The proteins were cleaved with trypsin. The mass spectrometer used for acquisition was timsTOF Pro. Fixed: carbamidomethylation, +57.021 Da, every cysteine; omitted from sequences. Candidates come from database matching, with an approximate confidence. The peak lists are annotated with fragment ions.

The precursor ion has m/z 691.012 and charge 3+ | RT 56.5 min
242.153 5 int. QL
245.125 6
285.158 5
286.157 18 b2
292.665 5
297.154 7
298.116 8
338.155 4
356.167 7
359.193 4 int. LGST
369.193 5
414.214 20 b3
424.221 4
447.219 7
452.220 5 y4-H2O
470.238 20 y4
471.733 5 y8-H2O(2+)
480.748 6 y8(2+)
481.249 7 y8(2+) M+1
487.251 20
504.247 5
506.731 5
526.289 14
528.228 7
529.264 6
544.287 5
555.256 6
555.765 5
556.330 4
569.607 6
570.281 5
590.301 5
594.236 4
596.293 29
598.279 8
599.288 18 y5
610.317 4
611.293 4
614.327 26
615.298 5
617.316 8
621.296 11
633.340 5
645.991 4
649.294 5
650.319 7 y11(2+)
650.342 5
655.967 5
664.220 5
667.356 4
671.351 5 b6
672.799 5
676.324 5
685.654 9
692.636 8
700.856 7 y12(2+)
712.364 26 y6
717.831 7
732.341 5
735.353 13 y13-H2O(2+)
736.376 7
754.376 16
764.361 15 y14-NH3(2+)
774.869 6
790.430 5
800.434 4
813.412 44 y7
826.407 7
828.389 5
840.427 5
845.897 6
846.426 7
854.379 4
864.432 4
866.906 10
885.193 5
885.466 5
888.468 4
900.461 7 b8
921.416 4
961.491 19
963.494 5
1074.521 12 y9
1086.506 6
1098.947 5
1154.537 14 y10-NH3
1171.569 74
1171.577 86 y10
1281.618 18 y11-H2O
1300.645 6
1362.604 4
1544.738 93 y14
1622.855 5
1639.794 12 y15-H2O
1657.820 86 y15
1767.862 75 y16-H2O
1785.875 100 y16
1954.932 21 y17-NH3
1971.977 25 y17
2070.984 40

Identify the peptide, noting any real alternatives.
VWQLGSTQPNFTLEGHEK (firm)

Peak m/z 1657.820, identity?
The peak at m/z 1657.820 is y15: the last 15 residues (LGSTQPNFTLEGHEK), charge 1+.

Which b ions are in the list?
b2, b3, b6 and b8.

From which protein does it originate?
Coatomer subunit beta' (EDS130_LOCUS9459, A0A813Z7S6, Adineta ricciae), residues 169 to 186; it is shared, with other genes numbering 8.

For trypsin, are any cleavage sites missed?
There are none.